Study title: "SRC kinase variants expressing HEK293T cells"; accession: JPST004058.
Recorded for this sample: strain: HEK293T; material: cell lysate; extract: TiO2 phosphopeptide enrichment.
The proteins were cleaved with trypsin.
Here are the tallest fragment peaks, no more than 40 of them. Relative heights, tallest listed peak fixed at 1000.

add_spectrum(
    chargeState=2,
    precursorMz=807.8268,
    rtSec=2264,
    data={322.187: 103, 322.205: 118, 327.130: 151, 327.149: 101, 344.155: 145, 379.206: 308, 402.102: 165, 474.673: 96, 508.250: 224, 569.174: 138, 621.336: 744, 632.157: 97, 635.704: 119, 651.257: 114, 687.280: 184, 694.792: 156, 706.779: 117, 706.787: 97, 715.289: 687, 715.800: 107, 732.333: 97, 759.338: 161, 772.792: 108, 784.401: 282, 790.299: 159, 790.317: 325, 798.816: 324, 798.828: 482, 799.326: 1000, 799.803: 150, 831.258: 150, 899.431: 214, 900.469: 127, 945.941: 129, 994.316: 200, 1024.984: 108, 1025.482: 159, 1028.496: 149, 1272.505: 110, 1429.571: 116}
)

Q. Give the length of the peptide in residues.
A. Length: 13 residues.

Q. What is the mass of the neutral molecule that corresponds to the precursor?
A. 1613.639 Da. Working: subtract the proton mass 1.00728 from the m/z, then multiply by 2.

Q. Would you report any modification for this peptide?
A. Yes, phosphorylation on Y5.

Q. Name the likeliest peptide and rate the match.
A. GQGTY(+79.97)EDYLEGFR [secure]

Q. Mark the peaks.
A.
mz,ion
322.187,y2
327.130,b4-NH3
344.155,b4
379.206,y3
508.250,y4
569.174,b5-H2O
621.336,y5
706.779,y11-NH3(2+)
715.289,y11(2+)
784.401,y6
798.816,prec-H2O(2+)
799.326,prec-NH3(2+)
831.258,b7
899.431,y7
994.316,b8
1429.571,y11

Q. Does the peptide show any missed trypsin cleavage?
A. No.

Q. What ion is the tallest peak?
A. At m/z 799.326 the ion is prec-NH3(2+), which denotes the whole peptide after loss of ammonia.

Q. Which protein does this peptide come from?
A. Myosin light chain 6B (MYL6B, P14649), residues 139 to 151.